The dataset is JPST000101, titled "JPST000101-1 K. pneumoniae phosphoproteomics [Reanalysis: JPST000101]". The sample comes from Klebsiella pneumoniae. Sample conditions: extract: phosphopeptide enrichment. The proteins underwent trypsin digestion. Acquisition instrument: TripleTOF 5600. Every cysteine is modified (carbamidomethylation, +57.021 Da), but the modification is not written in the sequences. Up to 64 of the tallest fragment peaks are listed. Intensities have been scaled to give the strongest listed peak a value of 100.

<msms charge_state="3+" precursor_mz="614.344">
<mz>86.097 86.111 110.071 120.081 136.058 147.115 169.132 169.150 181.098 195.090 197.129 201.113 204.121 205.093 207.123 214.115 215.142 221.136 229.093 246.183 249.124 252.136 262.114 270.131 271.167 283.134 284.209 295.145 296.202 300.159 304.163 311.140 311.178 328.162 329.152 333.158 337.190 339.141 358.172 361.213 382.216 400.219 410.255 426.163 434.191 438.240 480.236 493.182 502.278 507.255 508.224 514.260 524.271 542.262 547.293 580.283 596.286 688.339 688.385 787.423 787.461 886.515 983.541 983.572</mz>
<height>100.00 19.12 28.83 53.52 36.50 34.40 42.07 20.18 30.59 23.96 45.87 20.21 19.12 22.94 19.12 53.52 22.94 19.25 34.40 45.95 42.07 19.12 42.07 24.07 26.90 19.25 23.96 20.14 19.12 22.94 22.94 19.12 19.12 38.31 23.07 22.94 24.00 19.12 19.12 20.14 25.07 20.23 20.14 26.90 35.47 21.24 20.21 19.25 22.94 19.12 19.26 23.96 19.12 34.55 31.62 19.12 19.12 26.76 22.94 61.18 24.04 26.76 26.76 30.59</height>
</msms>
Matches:
  ITFNAPTIPVVNNVDVK, probability 0.99
Modifications: none
Formula: C84H137N21O25
Theoretical neutral mass: 1840.0094 Da
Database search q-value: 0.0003
Observed mass: 1840.010 Da
Peak identities:
86.097 → Imm-L/I
787.423 → y7
120.081 → Imm-F
246.183 → y2
197.129 → b2-H2O
147.115 → y1
547.293 → b5
886.515 → y8
983.541 → y9
329.152 → NVD internal
215.142 → b2
333.158 → FNA internal
361.213 → y3
296.202 → PVV internal